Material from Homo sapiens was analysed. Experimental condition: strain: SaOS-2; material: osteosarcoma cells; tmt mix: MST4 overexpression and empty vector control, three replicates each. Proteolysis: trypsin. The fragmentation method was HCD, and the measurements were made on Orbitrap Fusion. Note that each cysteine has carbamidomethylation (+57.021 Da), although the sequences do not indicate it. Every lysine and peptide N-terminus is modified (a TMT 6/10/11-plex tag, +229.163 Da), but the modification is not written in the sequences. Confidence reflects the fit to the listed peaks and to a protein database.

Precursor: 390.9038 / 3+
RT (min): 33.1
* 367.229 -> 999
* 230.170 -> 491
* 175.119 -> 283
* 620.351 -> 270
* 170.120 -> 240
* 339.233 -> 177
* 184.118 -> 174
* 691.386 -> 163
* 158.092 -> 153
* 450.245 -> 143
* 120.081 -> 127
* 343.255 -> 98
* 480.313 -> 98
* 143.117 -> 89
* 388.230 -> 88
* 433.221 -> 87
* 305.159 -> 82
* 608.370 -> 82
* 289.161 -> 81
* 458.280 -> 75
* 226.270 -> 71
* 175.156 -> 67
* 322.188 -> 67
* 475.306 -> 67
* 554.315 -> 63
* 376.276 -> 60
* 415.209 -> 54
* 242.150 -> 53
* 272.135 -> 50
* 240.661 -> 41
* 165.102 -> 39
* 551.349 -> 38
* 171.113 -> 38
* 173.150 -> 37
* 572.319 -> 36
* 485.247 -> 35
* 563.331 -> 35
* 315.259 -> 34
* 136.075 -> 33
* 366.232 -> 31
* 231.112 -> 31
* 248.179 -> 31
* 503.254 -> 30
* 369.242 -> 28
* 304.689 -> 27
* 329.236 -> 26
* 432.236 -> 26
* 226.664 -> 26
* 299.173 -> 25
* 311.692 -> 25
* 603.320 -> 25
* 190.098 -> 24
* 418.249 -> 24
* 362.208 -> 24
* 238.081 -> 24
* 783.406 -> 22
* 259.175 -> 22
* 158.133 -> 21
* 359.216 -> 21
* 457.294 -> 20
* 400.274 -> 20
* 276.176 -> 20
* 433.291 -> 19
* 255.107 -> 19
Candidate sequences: {"HLAGLQFR": "99%"}
Calculated mass: 1169.6872 Da | Precursor mass error: +2.0 ppm | Matched intensity: 69% | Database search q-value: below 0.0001 | Measured neutral mass: 1169.690 Da
Fragment ions:
* 367.229 -> 999 <b1>
* 230.170 -> 491 <tag ion>
* 175.119 -> 283 <y1>
* 620.351 -> 270 <y5>
* 170.120 -> 240 <none>
* 339.233 -> 177 <a1>
* 184.118 -> 174 <b1^2>
* 691.386 -> 163 <y6>
* 158.092 -> 153 <y1-NH3>
* 450.245 -> 143 <y3>
* 120.081 -> 127 <F immonium>
* 343.255 -> 98 <none>
* 480.313 -> 98 <b2>
* 143.117 -> 89 <GL-CO internal>
* 388.230 -> 88 <none>
* 433.221 -> 87 <y3-NH3>
* 305.159 -> 82 <y2-NH3>
* 608.370 -> 82 <b4>
* 289.161 -> 81 <none>
* 458.280 -> 75 <none>
* 226.270 -> 71 <none>
* 175.156 -> 67 <none>
* 322.188 -> 67 <y2>
* 475.306 -> 67 <none>
* 554.315 -> 63 <none>
* 376.276 -> 60 <none>
* 415.209 -> 54 <none>
* 242.150 -> 53 <LQ internal>
* 272.135 -> 50 <none>
* 240.661 -> 41 <b2^2>
* 165.102 -> 39 <none>
* 551.349 -> 38 <b3>
* 171.113 -> 38 <GL internal>
* 173.150 -> 37 <none>
* 572.319 -> 36 <none>
* 485.247 -> 35 <none>
* 563.331 -> 35 <y4>
* 315.259 -> 34 <none>
* 136.075 -> 33 <none>
* 366.232 -> 31 <none>
* 231.112 -> 31 <none>
* 248.179 -> 31 <none>
* 503.254 -> 30 <none>
* 369.242 -> 28 <none>
* 304.689 -> 27 <b4^2>
* 329.236 -> 26 <none>
* 432.236 -> 26 <y3-H2O>
* 226.664 -> 26 <none>
* 299.173 -> 25 <GLQ internal>
* 311.692 -> 25 <none>
* 603.320 -> 25 <y5-NH3>
* 190.098 -> 24 <none>
* 418.249 -> 24 <none>
* 362.208 -> 24 <none>
* 238.081 -> 24 <none>
* 783.406 -> 22 <none>
* 259.175 -> 22 <none>
* 158.133 -> 21 <none>
* 359.216 -> 21 <none>
* 457.294 -> 20 <none>
* 400.274 -> 20 <none>
* 276.176 -> 20 <b3^2>
* 433.291 -> 19 <none>
* 255.107 -> 19 <none>